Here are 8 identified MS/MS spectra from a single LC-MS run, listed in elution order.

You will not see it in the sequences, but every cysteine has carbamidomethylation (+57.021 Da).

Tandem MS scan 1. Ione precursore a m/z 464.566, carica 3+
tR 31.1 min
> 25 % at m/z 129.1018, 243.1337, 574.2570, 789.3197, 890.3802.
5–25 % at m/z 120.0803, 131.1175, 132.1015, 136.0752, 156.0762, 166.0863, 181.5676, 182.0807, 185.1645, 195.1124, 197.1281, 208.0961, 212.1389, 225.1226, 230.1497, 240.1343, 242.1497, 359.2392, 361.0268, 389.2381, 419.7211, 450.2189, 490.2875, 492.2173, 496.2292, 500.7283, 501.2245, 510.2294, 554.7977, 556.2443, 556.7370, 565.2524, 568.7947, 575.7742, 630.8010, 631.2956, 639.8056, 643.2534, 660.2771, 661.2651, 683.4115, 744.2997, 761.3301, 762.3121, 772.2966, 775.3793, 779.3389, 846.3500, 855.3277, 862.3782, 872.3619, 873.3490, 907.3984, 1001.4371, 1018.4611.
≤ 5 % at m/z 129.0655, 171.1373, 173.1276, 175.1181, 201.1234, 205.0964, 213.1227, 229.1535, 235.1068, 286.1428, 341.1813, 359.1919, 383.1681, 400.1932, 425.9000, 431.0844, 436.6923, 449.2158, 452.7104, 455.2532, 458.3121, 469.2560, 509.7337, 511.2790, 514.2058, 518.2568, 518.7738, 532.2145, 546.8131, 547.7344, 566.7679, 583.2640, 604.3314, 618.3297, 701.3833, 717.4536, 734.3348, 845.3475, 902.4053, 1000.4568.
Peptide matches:
- QDRMEETKELI, 0.99
Calculated mass: 1390.6762 Da
Bond coverage: 6 of 10
From protein: Protein FAM210A (FAM210A, Q96ND0)
Peptide ends: one end was not made by the enzyme
Stretches of unproven order: Q1-R3, M4-E5, T7-K8
Assigned peaks:
132.1015 → y1 +I
400.1932 → b3 +QDR
660.2771 → b5 +ME
789.3197 → b6 +E
1018.4611 → b8 +TK
509.7337 → b8^2
574.2570 → b9^2 +E
630.8010 → b10^2 +L
383.1681 → b3-17
514.2058 → b4-17
643.2534 → b5-17
772.2966 → b6-17
872.3619 → b7-18
873.3490 → b7-17
1000.4568 → b8-18
1001.4371 → b8-17
500.7283 → b8-18^2
501.2245 → b8-17^2
565.2524 → b9-18^2
761.3301 → a6
341.1813 → internal ETK-18
359.1919 → internal ETK
532.2145 → internal DRME

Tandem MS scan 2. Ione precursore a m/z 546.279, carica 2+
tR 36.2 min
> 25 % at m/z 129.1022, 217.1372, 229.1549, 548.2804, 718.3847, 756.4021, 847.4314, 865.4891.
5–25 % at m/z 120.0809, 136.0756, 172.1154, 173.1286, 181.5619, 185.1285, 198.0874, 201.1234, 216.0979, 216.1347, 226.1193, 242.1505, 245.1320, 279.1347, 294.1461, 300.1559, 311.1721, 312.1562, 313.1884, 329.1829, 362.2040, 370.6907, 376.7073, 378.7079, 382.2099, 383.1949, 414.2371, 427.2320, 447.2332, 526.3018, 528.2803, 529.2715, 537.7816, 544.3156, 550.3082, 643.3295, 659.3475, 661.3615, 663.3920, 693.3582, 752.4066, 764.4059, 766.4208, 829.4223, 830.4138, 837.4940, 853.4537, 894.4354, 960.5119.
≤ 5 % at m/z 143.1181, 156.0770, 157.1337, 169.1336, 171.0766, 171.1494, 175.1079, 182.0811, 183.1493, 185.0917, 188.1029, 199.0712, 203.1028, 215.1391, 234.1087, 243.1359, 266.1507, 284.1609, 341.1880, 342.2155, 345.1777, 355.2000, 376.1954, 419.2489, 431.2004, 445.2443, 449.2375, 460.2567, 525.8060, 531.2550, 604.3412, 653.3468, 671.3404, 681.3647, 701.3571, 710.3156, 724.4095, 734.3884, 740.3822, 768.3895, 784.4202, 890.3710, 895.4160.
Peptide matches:
- MLEGITASRN, 0.99
Calculated mass: 1090.5441 Da
Bond coverage: 7 of 9
From protein: Cholesterol 24-hydroxylase (CYP46A1, Q9Y6A2)
Peptide ends: one end was not made by the enzyme
Stretches of unproven order: S8-N10
Assigned peaks:
376.1954 → y3 +SRN
447.2332 → y4 +A
548.2804 → y5 +T
661.3615 → y6 +I
718.3847 → y7 +G
847.4314 → y8 +E
960.5119 → y9 +L
245.1320 → b2 +ML
431.2004 → b4 +EG
531.2550 → y5-17
701.3571 → y7-17
829.4223 → y8-18
830.4138 → y8-17
217.1372 → a2
300.1559 → internal LEG

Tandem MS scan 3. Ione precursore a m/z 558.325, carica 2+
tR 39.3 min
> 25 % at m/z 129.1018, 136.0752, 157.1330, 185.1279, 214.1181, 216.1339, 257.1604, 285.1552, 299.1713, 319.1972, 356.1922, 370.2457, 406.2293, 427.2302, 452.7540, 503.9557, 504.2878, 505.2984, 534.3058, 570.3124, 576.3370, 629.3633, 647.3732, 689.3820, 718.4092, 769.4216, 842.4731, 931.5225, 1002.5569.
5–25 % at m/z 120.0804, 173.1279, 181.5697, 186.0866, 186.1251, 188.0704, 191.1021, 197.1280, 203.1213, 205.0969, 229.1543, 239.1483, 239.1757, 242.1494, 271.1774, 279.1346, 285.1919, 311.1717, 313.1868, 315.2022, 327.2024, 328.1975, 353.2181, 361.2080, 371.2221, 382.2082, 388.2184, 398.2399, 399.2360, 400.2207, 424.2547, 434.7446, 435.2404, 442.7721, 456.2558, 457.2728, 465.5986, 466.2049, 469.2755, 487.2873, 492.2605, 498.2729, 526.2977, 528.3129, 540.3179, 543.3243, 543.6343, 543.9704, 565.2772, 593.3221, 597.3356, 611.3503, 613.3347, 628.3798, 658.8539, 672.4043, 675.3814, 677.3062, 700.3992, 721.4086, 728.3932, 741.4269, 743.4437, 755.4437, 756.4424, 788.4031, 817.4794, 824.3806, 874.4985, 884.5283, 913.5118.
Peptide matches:
- LAGGVAAAVSKTA, 0.99
Calculated mass: 1114.6346 Da
Bond coverage: 11 of 12
Peptide ends: one end was not made by the enzyme
Stretches of unproven order: T12-A13
Assigned peaks:
191.1021 → y2 +TA
319.1972 → y3 +K
406.2293 → y4 +S
505.2984 → y5 +V
576.3370 → y6 +A
647.3732 → y7 +A
718.4092 → y8 +A
817.4794 → y9 +V
874.4985 → y10 +G
931.5225 → y11 +G
1002.5569 → y12 +A
185.1279 → b2 +LA
242.1494 → b3 +G
299.1713 → b4 +G
398.2399 → b5 +V
469.2755 → b6 +A
540.3179 → b7 +A
611.3503 → b8 +A
388.2184 → y4-18
487.2873 → y5-18
629.3633 → y7-18
700.3992 → y8-18
913.5118 → y11-18
157.1330 → a2
271.1774 → a4
370.2457 → a5
186.0866 → internal AGG
214.1181 → internal GGV
285.1552 → internal AGGV
313.1868 → internal VAAA
315.2022 → internal VSK

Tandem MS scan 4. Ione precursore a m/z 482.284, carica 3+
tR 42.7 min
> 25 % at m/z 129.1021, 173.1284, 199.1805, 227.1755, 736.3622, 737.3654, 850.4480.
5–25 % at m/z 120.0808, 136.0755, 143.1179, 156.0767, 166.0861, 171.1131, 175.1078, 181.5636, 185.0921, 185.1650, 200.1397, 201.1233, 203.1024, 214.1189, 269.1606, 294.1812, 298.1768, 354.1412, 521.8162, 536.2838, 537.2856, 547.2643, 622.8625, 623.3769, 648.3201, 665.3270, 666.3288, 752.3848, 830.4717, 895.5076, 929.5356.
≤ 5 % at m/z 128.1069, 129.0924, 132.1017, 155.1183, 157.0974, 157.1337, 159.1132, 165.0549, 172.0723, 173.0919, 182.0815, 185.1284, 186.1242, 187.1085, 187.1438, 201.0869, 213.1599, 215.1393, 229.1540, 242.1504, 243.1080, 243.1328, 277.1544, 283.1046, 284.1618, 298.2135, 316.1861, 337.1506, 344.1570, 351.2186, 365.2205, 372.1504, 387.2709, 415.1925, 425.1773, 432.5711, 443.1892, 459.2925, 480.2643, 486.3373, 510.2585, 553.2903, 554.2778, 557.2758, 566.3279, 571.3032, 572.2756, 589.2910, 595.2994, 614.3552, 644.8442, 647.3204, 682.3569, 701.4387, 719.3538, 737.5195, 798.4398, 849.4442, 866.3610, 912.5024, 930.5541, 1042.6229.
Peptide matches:
- TVTTLVENKKAQL, 0.90
Calculated mass: 1443.8297 Da
Bond coverage: 7 of 12
From protein: Large ribosomal subunit protein eL8 (RPL7A, P62424)
Peptide ends: one end was not made by the enzyme
Stretches of unproven order: T1-V2, N8-K9, K10-Q12
Assigned peaks:
132.1017 → y1 +L
459.2925 → y4 +KAQ
351.2186 → y6^2 +NK
830.4717 → y7 +E
929.5356 → y8 +V
1042.6229 → y9 +L
521.8162 → y9^2
622.8625 → y11^2 +TT
201.1233 → b2 +TV
242.1504 → y2-18
243.1328 → y2-17
614.3552 → y11-17^2
284.1618 → b3-18
173.1284 → a2

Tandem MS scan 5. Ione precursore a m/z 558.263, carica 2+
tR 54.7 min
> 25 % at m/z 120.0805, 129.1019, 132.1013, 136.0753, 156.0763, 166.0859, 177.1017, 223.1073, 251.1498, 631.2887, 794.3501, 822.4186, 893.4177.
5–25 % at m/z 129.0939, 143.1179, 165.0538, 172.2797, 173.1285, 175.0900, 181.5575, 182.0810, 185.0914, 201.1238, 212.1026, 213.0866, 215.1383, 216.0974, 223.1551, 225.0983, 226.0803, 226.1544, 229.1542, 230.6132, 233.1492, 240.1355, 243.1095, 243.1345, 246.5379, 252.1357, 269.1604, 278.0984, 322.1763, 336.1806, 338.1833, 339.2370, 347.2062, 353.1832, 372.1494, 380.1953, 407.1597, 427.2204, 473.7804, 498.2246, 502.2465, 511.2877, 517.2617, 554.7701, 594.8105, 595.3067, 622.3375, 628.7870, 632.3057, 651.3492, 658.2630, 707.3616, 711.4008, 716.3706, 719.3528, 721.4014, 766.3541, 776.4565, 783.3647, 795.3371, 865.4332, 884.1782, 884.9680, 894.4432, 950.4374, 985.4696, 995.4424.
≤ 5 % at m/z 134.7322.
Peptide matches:
- KMAGNEYVGF, 0.99
Calculated mass: 1114.5117 Da
Bond coverage: 5 of 9
From protein: Glutaminase kidney isoform, mitochondrial (GLS, O94925)
Peptide ends: one end was not made by the enzyme
Stretches of unproven order: K1-N5
Assigned peaks:
166.0859 → y1 +F
223.1073 → y2 +G
322.1763 → y3 +V
502.2465 → b5
631.2887 → b6 +E
794.3501 → b7 +Y
893.4177 → b8 +V
950.4374 → b9 +G
243.1095 → b5-17^2
766.3541 → a7
372.1494 → internal AGNE
120.0805 → imm(F)
136.0753 → imm(Y)

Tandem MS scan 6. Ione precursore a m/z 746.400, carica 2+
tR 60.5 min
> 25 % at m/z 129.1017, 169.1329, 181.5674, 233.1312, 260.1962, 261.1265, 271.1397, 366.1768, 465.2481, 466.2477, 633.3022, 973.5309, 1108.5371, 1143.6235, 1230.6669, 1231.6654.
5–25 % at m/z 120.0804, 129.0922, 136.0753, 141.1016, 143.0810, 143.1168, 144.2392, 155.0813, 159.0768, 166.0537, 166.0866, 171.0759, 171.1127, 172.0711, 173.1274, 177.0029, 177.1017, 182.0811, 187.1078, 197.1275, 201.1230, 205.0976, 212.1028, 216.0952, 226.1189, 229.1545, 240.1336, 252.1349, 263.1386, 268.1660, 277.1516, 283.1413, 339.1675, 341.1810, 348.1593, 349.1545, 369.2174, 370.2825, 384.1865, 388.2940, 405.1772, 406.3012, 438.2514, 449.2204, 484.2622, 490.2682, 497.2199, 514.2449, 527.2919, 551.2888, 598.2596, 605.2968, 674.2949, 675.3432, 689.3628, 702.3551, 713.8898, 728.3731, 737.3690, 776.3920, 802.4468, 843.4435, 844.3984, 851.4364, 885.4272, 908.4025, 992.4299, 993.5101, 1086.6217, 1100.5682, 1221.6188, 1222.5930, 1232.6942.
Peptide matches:
- M[+15.9949]LSGIGNADDLKKL picked at isotope +1, 0.90
Calculated mass: 1489.7810 Da
Bond coverage: 6 of 13
From protein: Choline dehydrogenase, mitochondrial (CHDH, Q8NE62)
Stretches of unproven order: M1-L2, G6-L11, K13-L14
Assigned peaks:
260.1962 → y2 +KL
388.2940 → y3 +K
973.5309 → y9
1086.6217 → y10 +I
1143.6235 → y11 +G
1230.6669 → y12 +S
261.1265 → b2 +M[+15.9949]L
348.1593 → b3 +S
405.1772 → b4 +G
370.2825 → y3-18
197.1275 → b2-64
341.1810 → b4-64
233.1312 → a2
1231.6654 → y12 isotope

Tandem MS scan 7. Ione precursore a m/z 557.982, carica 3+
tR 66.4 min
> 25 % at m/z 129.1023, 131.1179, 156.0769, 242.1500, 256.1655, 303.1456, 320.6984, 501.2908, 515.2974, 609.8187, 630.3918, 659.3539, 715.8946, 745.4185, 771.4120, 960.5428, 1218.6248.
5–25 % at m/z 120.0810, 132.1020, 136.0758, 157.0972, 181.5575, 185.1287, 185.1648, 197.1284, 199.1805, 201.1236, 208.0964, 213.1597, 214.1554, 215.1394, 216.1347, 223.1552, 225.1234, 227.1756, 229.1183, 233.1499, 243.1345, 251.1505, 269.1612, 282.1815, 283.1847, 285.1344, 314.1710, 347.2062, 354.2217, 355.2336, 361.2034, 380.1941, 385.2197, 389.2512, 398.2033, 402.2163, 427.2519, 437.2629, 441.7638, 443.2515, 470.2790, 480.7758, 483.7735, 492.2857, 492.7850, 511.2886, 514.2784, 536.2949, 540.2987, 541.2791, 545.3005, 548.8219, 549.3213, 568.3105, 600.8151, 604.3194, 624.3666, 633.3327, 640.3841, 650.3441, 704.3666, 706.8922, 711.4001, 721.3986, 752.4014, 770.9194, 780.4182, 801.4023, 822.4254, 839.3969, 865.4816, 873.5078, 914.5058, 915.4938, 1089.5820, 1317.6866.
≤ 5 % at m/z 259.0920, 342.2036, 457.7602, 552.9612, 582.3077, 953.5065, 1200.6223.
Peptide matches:
- LQLVEESKDAGIRTL, 0.99
Calculated mass: 1670.9203 Da
Bond coverage: 11 of 14
From protein: Synaptosomal-associated protein 25 (SNAP25, P60880)
Peptide ends: one end was not made by the enzyme
Stretches of unproven order: L1-Q2, A10-I12
Assigned peaks:
132.1020 → y1 +L
233.1499 → y2 +T
389.2512 → y3 +R
630.3918 → y6 +AGI
745.4185 → y7 +D
873.5078 → y8 +K
437.2629 → y8^2
960.5428 → y9 +S
480.7758 → y9^2
1089.5820 → y10 +E
545.3005 → y10^2
1218.6248 → y11 +E
609.8187 → y11^2
1317.6866 → y12 +V
659.3539 → y12^2
715.8946 → y13^2 +L
242.1500 → b2 +LQ
355.2336 → b3 +L
770.9194 → b14^2
215.1394 → y2-18
536.2949 → y10-18^2
1200.6223 → y11-18
600.8151 → y11-18^2
650.3441 → y12-18^2
706.8922 → y13-18^2
771.4120 → y14-17^2
225.1234 → b2-17
633.3327 → b12-18^2
711.4001 → b13-18^2
214.1554 → a2
342.2036 → internal LVE

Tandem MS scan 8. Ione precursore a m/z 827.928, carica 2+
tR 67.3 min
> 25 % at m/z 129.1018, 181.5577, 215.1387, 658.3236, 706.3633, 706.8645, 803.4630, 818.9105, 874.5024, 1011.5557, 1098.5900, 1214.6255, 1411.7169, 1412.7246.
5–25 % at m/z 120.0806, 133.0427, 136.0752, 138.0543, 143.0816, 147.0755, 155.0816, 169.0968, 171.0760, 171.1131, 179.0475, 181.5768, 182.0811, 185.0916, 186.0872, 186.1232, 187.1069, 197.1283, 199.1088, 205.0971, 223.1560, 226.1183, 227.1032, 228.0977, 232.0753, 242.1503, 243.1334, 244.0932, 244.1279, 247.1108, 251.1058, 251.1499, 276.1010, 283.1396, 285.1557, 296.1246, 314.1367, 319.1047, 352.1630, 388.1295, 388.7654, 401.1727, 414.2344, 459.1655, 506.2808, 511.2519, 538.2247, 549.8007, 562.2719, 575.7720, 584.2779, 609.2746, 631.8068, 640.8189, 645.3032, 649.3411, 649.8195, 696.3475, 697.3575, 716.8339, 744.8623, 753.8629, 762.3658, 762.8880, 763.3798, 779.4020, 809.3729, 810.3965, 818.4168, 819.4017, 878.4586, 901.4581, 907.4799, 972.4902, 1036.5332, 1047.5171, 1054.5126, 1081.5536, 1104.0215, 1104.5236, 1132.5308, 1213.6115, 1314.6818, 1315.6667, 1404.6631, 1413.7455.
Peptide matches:
- ELPTDSHASLRDSLL picked at isotope +1, 0.99
Calculated mass: 1652.8370 Da
Bond coverage: 7 of 14
From protein: Transportin-3 (TNPO3, Q9Y5L0)
Stretches of unproven order: E1-L2, S9-L15
Assigned peaks:
803.4630 → y7
874.5024 → y8 +A
1011.5557 → y9 +H
506.2808 → y9^2
1098.5900 → y10 +S
549.8007 → y10^2
1213.6115 → y11 +D
1314.6818 → y12 +T
1411.7169 → y13 +P
706.3633 → y13^2
243.1334 → b2 +EL
1081.5536 → y10-17
697.3575 → y13-18^2
215.1387 → a2
818.4168 → precursor-18^2
818.9105 → precursor-17^2
296.1246 → internal PTD-18
314.1367 → internal PTD
538.2247 → internal PTDSH
706.8645 → y13^2 isotope
1214.6255 → y11 isotope
1412.7246 → y13 isotope

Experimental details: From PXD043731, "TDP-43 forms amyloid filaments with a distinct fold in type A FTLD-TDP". Origin (species): Homo sapiens. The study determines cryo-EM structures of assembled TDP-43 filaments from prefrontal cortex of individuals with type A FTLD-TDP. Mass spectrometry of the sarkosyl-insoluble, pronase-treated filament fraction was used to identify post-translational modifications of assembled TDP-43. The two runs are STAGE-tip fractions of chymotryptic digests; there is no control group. Proteins were cut into peptides with chymotrypsin. The mass spectrometer used was Orbitrap Eclipse, with HCD as the fragmentation method.